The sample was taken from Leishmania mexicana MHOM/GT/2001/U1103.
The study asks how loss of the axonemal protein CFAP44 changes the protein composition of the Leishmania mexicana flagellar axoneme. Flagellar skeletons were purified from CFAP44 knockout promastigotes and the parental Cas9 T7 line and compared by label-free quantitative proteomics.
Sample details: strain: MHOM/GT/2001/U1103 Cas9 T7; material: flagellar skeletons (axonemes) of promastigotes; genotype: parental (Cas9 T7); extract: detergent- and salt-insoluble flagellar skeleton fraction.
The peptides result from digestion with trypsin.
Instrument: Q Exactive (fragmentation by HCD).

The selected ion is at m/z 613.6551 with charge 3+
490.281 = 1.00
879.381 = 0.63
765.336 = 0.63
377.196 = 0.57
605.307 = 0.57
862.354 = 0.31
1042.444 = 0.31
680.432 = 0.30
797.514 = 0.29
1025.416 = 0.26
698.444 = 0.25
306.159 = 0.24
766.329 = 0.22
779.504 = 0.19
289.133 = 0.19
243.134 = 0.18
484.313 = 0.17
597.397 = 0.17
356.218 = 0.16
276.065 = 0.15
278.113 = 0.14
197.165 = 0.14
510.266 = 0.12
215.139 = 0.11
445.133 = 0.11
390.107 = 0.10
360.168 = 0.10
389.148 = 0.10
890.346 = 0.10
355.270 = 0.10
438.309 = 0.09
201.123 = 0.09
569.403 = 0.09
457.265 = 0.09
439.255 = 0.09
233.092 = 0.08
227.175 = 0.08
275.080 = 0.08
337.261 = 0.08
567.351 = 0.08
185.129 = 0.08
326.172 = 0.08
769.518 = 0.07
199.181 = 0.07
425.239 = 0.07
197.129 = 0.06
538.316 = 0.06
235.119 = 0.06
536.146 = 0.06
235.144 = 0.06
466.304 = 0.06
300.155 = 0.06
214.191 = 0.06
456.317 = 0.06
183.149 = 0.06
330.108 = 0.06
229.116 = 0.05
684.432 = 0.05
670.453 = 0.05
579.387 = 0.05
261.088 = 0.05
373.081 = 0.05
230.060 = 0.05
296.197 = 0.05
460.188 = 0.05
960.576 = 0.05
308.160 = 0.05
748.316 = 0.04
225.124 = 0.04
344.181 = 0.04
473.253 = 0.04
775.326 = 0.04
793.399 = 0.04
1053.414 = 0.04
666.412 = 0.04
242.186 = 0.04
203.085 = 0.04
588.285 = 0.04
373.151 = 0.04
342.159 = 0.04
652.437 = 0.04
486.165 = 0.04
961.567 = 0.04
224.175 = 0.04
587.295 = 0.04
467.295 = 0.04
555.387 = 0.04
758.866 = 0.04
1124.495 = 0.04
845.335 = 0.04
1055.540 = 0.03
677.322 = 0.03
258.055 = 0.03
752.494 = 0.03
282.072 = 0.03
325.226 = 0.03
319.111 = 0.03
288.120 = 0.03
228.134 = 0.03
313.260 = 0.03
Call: KLLELTVYNC[Carbamidomethyl]DLAMR, probability 0.99
Elemental formula: C80H135N21O24S2
Share of listed intensity explained: 77%
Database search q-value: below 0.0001
Residues the ladder does not order: K1-L2, M14-R15
Peak assignments:
306.159,y2
377.196,y3
490.281,y4
605.307,y5
765.336,y6
879.381,y7
1042.444,y8
242.186,b2
355.270,b3
484.313,b4
597.397,b5
698.444,b6
797.514,b7
960.576,b8
289.133,y2-NH3
360.168,y3-NH3
473.253,y4-NH3
587.295,y5-H2O
588.285,y5-NH3
748.316,y6-NH3
862.354,y7-NH3
1025.416,y8-NH3
1124.495,y9-NH3
224.175,b2-H2O
337.261,b3-H2O
466.304,b4-H2O
579.387,b5-H2O
680.432,b6-H2O
779.504,b7-H2O
214.191,a2
456.317,a4
569.403,a5
670.453,a6
769.518,a7
185.129,internal-LA
197.129,internal-LT-H2O
199.181,internal-LL-CO
201.123,internal-TV
203.085,internal-AM
215.139,internal-LT
225.124,internal-LE-H2O
227.175,internal-LL
243.134,internal-LE
275.080,internal-NC[Carbamidomethyl]
276.065,internal-C[Carbamidomethyl]D
278.113,internal-YN
300.155,internal-DLA
326.172,internal-ELT-H2O
344.181,internal-ELT
356.218,internal-LLE
389.148,internal-C[Carbamidomethyl]DL
390.107,internal-NC[Carbamidomethyl]D
457.265,internal-LELT
460.188,internal-C[Carbamidomethyl]DLA